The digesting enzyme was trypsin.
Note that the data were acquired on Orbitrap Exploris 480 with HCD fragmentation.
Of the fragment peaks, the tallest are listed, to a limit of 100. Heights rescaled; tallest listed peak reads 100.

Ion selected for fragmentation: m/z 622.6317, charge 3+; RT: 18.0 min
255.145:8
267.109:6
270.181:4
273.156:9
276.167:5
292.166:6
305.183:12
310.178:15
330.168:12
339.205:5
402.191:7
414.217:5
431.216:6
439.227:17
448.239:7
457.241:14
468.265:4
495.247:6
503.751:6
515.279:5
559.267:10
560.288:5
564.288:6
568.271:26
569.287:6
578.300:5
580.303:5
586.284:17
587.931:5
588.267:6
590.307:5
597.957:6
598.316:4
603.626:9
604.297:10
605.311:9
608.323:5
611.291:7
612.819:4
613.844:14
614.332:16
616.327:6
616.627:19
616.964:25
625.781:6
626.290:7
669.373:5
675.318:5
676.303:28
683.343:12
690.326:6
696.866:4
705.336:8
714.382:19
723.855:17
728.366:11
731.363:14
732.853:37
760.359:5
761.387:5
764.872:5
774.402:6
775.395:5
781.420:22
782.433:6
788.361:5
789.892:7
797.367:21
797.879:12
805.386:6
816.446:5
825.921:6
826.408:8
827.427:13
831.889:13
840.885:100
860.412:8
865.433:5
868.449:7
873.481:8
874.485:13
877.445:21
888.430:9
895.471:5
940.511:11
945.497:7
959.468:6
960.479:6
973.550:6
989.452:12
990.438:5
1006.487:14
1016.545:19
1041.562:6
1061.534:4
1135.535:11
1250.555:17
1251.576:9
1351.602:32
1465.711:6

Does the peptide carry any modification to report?
The answer is no.

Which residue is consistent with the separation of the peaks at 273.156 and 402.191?
Gap of 129.035 observed, consistent with residue mass 129.043 for glutamate (E).

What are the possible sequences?
GKSEITDEEYKEFYK - 0.99

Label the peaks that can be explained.
310.178 y2, 457.241 y3, 586.284 y4, 714.382 y5, 877.445 y6, 439.227 y6²⁺, 1006.487 y7, 503.751 y7²⁺, 1135.535 y8, 568.271 y8²⁺, 1250.555 y9, 625.781 y9²⁺, 1351.602 y10, 676.303 y10²⁺, 732.853 y11²⁺, 797.367 y12²⁺, 840.885 y13²⁺, 603.626 y14³⁺, 273.156 b3, 402.191 b4, 515.279 b5, 616.327 b6, 731.363 b7, 860.412 b8, 989.452 b9, 705.336 b12²⁺, 292.166 y2-H2O, 559.267 y8-H2O²⁺, 723.855 y11-H2O²⁺, 788.361 y12-H2O²⁺, 831.889 y13-H2O²⁺, 255.145 b3-H2O, 598.316 b6-H2O, 616.627 precursor-H2O³⁺, 616.964 precursor-NH3³⁺, 330.168 SEI internal, 431.216 SEIT internal
Probably mixed in: RDDEVIVLTGK, charge 2, m/z 622.85; its peaks: 305.183 y3, 827.427 b7, 940.511 b8, 973.550 y9, 1041.562 b9